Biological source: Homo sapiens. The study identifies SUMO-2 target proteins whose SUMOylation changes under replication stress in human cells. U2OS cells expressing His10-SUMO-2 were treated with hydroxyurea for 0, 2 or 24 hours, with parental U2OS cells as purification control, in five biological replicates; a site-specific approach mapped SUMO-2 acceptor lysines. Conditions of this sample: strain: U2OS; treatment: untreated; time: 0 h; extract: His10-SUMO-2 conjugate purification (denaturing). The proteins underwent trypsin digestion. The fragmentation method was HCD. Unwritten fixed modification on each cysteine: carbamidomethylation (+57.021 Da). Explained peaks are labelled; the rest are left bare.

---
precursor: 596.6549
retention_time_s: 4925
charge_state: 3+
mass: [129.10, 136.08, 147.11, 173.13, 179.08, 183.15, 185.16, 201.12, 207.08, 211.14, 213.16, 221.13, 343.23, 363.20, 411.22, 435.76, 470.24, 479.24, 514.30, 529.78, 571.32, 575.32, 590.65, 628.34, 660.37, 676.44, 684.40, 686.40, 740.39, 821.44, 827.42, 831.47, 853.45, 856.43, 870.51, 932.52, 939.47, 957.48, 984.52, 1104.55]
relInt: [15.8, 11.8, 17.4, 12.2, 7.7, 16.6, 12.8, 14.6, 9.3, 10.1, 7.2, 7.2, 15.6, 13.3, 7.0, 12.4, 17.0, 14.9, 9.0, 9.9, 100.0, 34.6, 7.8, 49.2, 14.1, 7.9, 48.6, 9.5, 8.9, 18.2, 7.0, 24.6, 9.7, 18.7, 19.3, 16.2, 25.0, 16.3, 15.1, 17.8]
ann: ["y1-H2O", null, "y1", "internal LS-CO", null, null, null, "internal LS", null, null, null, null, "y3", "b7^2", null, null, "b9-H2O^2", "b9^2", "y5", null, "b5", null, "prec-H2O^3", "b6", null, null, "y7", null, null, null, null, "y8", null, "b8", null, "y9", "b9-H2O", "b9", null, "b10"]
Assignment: RLSVDGPMTFLGGNPVK
Conf.: high, 99%
Modifications: none; Molecular formula: C79H130N22O23S; Monoisotopic mass: 1786.9400 Da; Precursor mass error: +1.6 ppm; Matched intensity: 64%; Taxon: Homo sapiens; Precursor neutral mass: 1786.943 Da; Residues whose order the peaks leave open: R1-D5, L11-G12, G13-N14, P15-V16